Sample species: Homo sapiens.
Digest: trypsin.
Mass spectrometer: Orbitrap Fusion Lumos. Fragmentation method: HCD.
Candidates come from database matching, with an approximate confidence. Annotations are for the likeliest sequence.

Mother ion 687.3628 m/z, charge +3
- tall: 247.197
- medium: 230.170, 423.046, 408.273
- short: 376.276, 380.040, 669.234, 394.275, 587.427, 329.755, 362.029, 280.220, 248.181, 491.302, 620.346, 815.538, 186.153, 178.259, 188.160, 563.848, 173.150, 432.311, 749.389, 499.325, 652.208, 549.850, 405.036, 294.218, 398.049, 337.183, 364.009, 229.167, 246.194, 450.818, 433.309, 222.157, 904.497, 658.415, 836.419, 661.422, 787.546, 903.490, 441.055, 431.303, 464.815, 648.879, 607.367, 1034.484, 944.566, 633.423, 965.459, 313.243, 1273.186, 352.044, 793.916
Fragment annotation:
| m/z | ion |
|---|---|
| 376.276 | y1 |
| 491.302 | y2 |
| 620.346 | y3 |
| 749.389 | y4 |
| 836.419 | y5 |
| 965.459 | y6 |
| 587.427 | b1 |
| 294.218 | b1 2+ |
| 815.538 | b3 |
| 408.273 | b3 2+ |
| 464.815 | b4 2+ |
| 1034.484 | y7-H3PO4 |
| 499.325 | b5-H3PO4 2+ |
| 563.848 | b6-H3PO4 2+ |
| 607.367 | b7-H3PO4 2+ |
| 793.916 | b10-H3PO4 2+ |
| 787.546 | a3 |
| 230.170 | tag ion |
Ranking:
* (tmt)-K(tmt)VELS(ph)ESEEDK(tmt) - very high
Molecular formula: C77[13C]12H150N16[15N]3O33P
Calculated monoisotopic mass: 2059.0695 Da
Share of listed intensity explained: 32%
Cleavages seen: 9 of 10
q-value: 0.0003
Protein match: Serine/arginine repetitive matrix protein 1 (SRRM1, Q8IYB3)
Observed mass: 2059.067 Da
Order not shown by the fragments: V2-E3